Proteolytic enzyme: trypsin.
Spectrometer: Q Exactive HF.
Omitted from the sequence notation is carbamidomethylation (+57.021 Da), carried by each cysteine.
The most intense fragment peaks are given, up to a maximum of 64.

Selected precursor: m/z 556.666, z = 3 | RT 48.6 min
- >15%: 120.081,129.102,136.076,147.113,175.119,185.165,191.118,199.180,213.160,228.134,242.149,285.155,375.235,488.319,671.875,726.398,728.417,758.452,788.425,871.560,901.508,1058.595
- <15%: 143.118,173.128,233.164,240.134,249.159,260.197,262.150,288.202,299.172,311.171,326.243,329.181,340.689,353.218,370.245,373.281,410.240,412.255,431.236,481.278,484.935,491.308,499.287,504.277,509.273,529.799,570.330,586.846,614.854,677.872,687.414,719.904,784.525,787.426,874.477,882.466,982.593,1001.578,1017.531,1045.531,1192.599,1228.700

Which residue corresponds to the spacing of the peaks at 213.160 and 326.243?
That is a gap of 113.083, so it matches leucine or isoleucine (L/I) (residue mass 113.084).

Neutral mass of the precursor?
By the relation M = (m/z − 1.00728) × 3, M is 1666.976 Da.

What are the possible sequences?
VILNGLGKDAAQIISR
Estimated confidence: firm

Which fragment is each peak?
y1+ (175.119) | y2+ (262.150) | y3+ (375.235) | y4+ (488.319) | y6+ (687.414) | y7+ (758.452) | y9+ (1001.578) | y10+ (1058.595) | y10++ (529.799) | y12+ (1228.700) | y12++ (614.854) | y13++ (671.875) | y14++ (728.417) | b2+ (213.160) | b3+ (326.243) | y14-NH3++ (719.904) | a2+ (185.165) | int. GLG (228.134) | int. LNG (285.155)

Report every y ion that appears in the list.
y1, y2, y3, y4, y6, y7, y9, y10, y12, y13 and y14.

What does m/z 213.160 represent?
At m/z 213.160: b2+, corresponding to the first 2 residues (VI), charge 1+.